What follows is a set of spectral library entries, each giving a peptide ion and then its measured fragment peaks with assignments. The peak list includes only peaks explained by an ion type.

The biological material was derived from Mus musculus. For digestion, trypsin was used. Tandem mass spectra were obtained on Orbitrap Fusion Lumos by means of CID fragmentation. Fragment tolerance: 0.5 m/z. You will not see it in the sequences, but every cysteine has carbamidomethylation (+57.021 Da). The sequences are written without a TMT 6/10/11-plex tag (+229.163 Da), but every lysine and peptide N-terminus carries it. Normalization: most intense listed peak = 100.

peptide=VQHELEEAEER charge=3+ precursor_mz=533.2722
175.1=2 y1,
297.8=34 b3^2,
304.2=22 y2,
329.3=3 b1,
362.3=100 b4^2,
418.8=48 b5^2,
433.3=6 y3,
434.2=2 y3+i,
457.3=27 b2,
458.2=5 b2+i,
483.3=41 b6^2,
486.2=2 y4-H2O,
504.3=16 y4,
505.2=3 y4+i,
527.3=20 precursor-H2O^3,
547.9=24 b7^2,
566.3=3 a3,
571.4=4 y9^2,
583.4=17 b8^2,
594.4=24 b3,
595.3=5 b3+i,
615.3=2 y5-H2O,
633.4=25 y5,
634.4=7 y5+i,
648.0=32 b9^2,
712.5=8 b10^2,
723.4=9 b4,
724.4=2 b4+i,
762.4=40 y6,
763.4=8 y6+i,
836.5=3 b5,
875.5=36 y7,
876.5=9 y7+i,
1004.5=7 y8,
1005.4=3 y8+i
Confidence in the match: 99%

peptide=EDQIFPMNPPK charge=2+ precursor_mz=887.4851
376.3=69 y1,
377.3=16 y1+i,
473.4=25 y2,
474.3=56 b2,
475.4=24 b2+i,
552.4=18 y3-H2O,
570.4=100 y3,
602.3=31 b3,
684.5=24 y4,
687.4=19 a4,
715.4=53 b4,
845.4=23 b5-NH3,
912.6=64 y6,
1059.5=35 y7,
1090.7=18 b7,
1204.7=61 b8,
1301.8=30 b9
Confidence in the match: 99%